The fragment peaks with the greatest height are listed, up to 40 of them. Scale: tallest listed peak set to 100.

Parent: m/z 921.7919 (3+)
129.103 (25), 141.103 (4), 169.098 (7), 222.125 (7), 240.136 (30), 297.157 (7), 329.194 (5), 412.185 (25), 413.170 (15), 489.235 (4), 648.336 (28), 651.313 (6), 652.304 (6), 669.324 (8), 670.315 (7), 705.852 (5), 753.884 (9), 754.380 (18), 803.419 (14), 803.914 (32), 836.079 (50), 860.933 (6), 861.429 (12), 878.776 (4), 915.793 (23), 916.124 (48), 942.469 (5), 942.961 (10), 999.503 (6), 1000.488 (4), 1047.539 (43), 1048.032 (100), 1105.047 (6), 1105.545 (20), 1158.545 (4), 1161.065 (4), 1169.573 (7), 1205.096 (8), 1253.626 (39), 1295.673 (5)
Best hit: EKPAQDPLYDVPN[+0.9840]ASGGQAGGPQRPGR
Probability: 98%
Mods: deamidation on N13; Mass error: +6.0 ppm; Explained intensity: 77%; Stretches of unproven order: A14-R24, P25-R27
Fragment matches: 169.098: b3-H2O++, 240.136: b2-H2O, 297.157: internal-PAQ, 329.194: y3, 412.185: internal-PAQD, 648.336: y14++, 651.313: b6-H2O, 652.304: b6-NH3, 669.324: b6, 705.852: y15++, 754.380: y16++, 803.914: y17++, 836.079: y25+++, 861.429: y18++, 878.776: y26+++, 915.793: precursor-H2O+++, 916.124: precursor-NH3+++, 942.961: y19++, 999.503: y20++, 1048.032: y21++, 1105.545: y22++, 1161.065: y23-NH3++, 1169.573: y23++, 1205.096: y24++, 1253.626: y25++, 1295.673: y14

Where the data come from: Source organism: Homo sapiens. Protein cleavage by trypsin. Peptide fragmentation: HCD.